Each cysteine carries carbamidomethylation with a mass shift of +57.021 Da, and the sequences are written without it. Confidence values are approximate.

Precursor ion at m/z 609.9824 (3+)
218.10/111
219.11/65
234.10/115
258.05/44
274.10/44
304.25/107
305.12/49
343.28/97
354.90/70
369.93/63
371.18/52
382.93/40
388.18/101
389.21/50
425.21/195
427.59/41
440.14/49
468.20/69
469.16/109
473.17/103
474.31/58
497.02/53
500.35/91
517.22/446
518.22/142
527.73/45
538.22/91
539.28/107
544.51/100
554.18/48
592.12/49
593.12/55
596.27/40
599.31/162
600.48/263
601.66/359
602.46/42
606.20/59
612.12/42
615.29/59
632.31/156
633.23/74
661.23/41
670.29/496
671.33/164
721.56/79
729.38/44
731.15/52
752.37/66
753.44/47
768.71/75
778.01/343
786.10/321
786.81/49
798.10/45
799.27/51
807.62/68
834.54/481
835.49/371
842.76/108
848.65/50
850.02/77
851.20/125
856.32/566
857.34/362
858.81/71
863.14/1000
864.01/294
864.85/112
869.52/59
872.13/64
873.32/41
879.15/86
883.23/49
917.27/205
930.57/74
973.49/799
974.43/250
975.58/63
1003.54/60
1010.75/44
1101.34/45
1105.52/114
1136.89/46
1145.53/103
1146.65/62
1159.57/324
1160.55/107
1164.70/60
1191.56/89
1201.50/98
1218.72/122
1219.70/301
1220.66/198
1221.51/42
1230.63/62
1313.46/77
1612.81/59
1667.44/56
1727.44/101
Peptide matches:
#1 SGIIEDLIDWAMLHSK (99%)
PTMs: none
Matched intensity: 43%
Bonds covered: 11 of 15
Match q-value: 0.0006
Protein's organism: Saccharomyces cerevisiae
Neutral mass: 1826.925 Da
Assigned peaks: y2 = 234.10, y13^2 = 786.10, y14^2 = 842.76, z2 = 218.10, z4 = 468.20, z5 = 599.31, z6 = 670.29, z7 = 856.32, z13^2 = 778.01, z14^2 = 834.54, z15^2 = 863.14, b5 = 500.35, c4 = 388.18, c5 = 517.22, c6 = 632.31, c9 = 973.49, c10 = 1159.57, c11 = 1230.63, a4 = 343.28

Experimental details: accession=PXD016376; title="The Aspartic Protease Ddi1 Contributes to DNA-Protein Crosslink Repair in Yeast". organism=Saccharomyces cerevisiae. The sample: material: chromatin fraction. Digestion was done with trypsin. Tandem mass spectra were obtained on Orbitrap Fusion by means of EThcD fragmentation. MS2 resolution: low (0.5 m/z tolerance).